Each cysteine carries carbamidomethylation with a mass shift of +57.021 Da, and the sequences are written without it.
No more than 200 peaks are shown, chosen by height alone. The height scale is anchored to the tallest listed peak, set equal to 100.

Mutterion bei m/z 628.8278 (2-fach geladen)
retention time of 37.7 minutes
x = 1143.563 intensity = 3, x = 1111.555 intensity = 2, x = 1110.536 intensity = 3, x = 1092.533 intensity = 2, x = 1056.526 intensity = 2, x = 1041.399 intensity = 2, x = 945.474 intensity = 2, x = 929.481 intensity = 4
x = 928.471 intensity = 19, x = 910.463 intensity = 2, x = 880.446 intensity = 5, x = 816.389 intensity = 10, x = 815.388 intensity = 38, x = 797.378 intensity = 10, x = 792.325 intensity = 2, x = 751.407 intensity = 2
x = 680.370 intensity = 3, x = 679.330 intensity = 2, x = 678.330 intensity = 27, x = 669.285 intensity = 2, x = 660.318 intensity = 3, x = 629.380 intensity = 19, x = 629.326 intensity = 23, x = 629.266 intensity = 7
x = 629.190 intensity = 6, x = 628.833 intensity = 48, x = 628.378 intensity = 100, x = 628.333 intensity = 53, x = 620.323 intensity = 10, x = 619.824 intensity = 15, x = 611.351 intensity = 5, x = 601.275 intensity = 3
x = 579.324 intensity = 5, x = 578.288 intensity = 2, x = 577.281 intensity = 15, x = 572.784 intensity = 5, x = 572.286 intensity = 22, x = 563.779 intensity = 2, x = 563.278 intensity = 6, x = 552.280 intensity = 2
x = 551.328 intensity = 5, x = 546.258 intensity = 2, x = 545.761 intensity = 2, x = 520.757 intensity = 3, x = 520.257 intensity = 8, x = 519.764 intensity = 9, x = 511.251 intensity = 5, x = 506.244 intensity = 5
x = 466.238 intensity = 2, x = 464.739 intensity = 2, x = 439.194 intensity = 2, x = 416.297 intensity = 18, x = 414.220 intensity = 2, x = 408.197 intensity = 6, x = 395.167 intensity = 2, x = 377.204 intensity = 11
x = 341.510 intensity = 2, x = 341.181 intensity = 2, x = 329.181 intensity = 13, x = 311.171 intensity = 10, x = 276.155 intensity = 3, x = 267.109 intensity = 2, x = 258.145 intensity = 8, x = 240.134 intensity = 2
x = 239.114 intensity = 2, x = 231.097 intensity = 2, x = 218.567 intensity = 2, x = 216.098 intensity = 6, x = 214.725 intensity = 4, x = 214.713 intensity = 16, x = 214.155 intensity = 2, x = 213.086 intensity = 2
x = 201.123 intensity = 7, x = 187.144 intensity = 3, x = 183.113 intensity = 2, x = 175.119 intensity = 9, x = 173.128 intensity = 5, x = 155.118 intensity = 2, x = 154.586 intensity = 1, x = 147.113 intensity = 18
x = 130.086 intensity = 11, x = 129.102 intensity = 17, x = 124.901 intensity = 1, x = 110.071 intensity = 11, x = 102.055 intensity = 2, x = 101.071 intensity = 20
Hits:
  LSQLHTAETEK, 0.99
Calculated monoisotopic mass: 1255.6408 Da
Error: +0.2 ppm
Intensity explained: 54%
Bonds covered: 10 of 10
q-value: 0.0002
Measured neutral mass: 1255.641 Da
Labelled peaks:
* 815.388 = y7
* 678.330 = y6
* 572.286 = y10++
* 101.071 = imm Q
* 928.471 = y8
* 147.113 = y1
* 129.102 = y1-H2O
* 619.824 = p-H2O++
* 577.281 = y5
* 329.181 = b3
* 110.071 = imm H
* 130.086 = y1-NH3
* 377.204 = y3
* 311.171 = b3-H2O
* 620.323 = p-H2O++ isotope
* 816.389 = y7 isotope
* 797.378 = y7-H2O
* 519.764 = y9-H2O++
* 520.257 = y9-NH3++
* 258.145 = y2-H2O
* 201.123 = b2
* 408.197 = y7++
* 563.278 = y10-H2O++
* 216.098 = int SQ
* 572.784 = y10++ isotope
* 579.324 = b5
* 173.128 = a2
* 880.446 = b8
* 506.244 = y4
* 551.328 = a5
* 929.481 = y8 isotope
* 1110.536 = b10
* 1143.563 = y10
* 276.155 = y2
* 680.370 = b6
* 660.318 = y6-H2O
* 520.757 = y9-NH3++ isotope
* 910.463 = y8-H2O
* 563.779 = y10-H2O++ isotope
* 679.330 = y6 isotope
* 239.114 = int HT
* 464.739 = y8++
* 439.194 = int HTAE
* 1056.526 = y9
* 1092.533 = b10-H2O
* 213.086 = int ET-H2O
* 751.407 = b7
* 466.238 = int SQLH
* 231.097 = int ET
* 183.113 = b2-H2O
* 102.055 = imm E
* 578.288 = y5 isotope

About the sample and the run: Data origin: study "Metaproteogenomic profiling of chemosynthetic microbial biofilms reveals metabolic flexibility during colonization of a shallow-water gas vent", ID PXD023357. Recorded for this sample: organism: microbial mat metagenome (Epsilon- and Gammaproteobacteria); material: filamentous microbial biofilm; setting: shallow-water marine gas vent, about 3 m depth; extract: total protein, Laemmli buffer and urea, in-gel trypsin digest; method: label-free nanoLC-MS/MS, C18, Q Exactive HF, data-dependent acquisition. Digestion: trypsin.